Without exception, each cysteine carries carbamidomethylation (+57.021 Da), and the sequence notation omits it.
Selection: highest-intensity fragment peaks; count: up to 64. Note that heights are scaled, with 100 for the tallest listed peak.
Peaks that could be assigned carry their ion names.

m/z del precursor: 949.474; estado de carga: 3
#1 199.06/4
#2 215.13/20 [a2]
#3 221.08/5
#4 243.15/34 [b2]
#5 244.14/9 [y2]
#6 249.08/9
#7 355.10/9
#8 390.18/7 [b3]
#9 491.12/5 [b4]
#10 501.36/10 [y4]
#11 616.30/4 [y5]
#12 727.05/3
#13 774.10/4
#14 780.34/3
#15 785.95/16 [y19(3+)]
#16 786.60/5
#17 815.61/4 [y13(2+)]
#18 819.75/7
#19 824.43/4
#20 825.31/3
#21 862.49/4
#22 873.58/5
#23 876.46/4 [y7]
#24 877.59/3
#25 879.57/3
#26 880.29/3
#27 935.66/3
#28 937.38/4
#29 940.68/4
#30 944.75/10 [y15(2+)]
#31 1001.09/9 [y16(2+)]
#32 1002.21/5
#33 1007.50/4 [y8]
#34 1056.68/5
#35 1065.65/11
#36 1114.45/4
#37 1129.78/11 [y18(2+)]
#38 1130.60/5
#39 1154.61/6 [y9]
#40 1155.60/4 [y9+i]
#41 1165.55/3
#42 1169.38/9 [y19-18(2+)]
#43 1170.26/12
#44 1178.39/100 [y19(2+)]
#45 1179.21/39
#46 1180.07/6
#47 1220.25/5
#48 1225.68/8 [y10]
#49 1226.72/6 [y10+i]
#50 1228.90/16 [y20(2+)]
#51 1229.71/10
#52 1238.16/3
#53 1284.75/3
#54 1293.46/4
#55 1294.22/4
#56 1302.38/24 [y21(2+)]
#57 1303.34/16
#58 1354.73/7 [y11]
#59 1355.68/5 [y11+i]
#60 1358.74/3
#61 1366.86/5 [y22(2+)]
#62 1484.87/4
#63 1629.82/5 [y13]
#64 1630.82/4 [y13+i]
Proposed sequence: IEFTPEQIEEFKEAFMLFDRTPK via the M+1 peak (prob. 70%); else IEFTPEQ[+0.9840]IEEFKEAFMLFDRTPK (prob. 15%)
Either deamidation, or the instrument picked a heavier isotope.
Protein's organism: Homo sapiens

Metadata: In terms of species, the sample is from Homo sapiens. Sample details: material: skeletal muscle biopsy; clinical group: healthy (no neuromuscular disorder); extract: whole tissue protein lysate, tryptic digest. Protease used: trypsin. Spectra were acquired by HCD fragmentation; the instrument was Orbitrap Fusion Lumos. The fragment scans are low resolution (about ±0.5 m/z).